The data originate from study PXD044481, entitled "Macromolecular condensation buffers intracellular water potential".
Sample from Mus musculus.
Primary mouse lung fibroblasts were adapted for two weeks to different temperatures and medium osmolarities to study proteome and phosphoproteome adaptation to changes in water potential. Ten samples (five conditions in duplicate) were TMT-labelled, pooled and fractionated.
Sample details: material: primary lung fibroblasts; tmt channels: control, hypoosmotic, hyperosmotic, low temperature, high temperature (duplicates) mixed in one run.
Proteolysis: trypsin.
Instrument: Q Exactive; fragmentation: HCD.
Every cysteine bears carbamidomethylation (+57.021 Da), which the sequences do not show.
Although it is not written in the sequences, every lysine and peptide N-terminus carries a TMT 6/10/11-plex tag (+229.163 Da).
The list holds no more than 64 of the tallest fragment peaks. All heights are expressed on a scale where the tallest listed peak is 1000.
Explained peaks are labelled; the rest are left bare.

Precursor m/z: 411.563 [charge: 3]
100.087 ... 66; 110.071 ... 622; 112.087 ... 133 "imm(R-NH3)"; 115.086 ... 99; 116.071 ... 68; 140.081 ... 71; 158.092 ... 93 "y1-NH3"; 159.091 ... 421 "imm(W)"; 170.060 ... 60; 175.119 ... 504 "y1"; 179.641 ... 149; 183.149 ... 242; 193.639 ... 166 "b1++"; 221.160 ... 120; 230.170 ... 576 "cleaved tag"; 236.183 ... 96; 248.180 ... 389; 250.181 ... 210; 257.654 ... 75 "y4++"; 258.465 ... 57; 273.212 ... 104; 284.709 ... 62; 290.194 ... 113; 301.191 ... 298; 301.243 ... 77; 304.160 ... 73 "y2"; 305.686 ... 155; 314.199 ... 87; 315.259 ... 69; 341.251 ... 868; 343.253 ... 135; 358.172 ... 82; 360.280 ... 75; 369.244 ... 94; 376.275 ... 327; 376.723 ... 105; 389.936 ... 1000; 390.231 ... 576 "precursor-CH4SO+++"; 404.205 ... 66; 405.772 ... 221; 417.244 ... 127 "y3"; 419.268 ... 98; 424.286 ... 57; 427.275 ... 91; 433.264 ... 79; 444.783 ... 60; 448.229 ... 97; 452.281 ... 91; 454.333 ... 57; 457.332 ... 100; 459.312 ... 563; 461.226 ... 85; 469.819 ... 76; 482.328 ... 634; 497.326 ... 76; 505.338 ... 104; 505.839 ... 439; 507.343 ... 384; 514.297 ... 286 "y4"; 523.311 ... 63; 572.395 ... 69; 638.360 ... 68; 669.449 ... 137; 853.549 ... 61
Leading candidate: RM[+15.9949]WPLER - fairly high
PTMs: oxidation on M2; Monoisotopic mass: 1231.6699 Da; Intensity explained: 24%; Backbone bonds with an ion: 5 of 6; Source protein: NADH dehydrogenase [ubiquinone] 1 beta subcomplex subunit 6 (Ndufb6, Q3UIU2); Protein's organism: Mus musculus; Observed mass: 1231.667 Da; Order not shown by the fragments: M2-W3